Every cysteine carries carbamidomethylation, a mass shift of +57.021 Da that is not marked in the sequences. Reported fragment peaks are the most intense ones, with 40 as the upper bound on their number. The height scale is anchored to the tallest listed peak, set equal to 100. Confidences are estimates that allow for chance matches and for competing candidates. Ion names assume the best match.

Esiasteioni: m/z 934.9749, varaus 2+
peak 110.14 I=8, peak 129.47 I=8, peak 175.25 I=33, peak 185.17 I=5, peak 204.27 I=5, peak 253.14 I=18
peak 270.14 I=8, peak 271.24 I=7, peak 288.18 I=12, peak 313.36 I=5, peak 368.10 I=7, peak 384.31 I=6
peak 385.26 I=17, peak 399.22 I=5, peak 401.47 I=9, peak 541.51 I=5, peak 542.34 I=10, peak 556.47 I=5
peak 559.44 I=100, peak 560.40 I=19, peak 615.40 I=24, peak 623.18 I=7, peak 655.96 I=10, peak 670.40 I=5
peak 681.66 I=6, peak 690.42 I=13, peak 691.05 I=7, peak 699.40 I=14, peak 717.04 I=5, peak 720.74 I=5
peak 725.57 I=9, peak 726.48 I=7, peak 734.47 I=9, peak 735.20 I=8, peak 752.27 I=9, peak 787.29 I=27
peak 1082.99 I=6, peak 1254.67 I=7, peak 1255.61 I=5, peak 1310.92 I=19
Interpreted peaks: 110.14 imm H | 175.25 y1 | 253.14 b2-NH3 | 270.14 b2 | 288.18 y2 | 368.10 b3-NH3 | 384.31 y3-NH3 | 385.26 b3 | 401.47 y3 | 541.51 y5-H2O | 542.34 y5-NH3 | 559.44 y5 | 560.40 y5 isotope | 615.40 b5 | 655.96 b11++ | 699.40 b12++ | 734.47 b6-H2O | 735.20 b6-NH3 or b13++ | 752.27 b6 | 787.29 y7 | 1254.67 y11 | 1255.61 y11 isotope | 1310.92 b11
Proposed sequence: LRDTEHSQDLDSALLR
Match confidence: 99%
Modified residues: none; Elemental formula: C77H129N25O29; Cleavages seen: 10 of 15; Precursor neutral mass: 1867.935 Da; Residues whose order the peaks leave open: L1-R2, T4-E5, S7-D9, L10-D11

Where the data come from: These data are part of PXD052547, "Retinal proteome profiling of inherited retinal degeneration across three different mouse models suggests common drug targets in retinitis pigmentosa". The specimen is from Mus musculus. The study profiles the retinal proteome of three inherited retinal degeneration mouse models (rd10, RhoP23H/WT and Rpe65 knockout) against age- and sex-matched wild-type mice to find shared disease pathways and drug targets in retinitis pigmentosa. Cohorts were raised at two institutions and measured in three facilities with data-dependent or data-independent acquisition. The runs here are P23H heterozygous retinas from one data-dependent acquisition cohort. Sample details: material: retina; genotype: RhoP23H/WT heterozygous; health: retinitis pigmentosa model (autosomal dominant). Digestion of the proteins employed trypsin. The spectra come from Orbitrap Fusion Lumos, and fragmentation was by HCD. Fragment masses are of low resolution, good to about 0.5 m/z.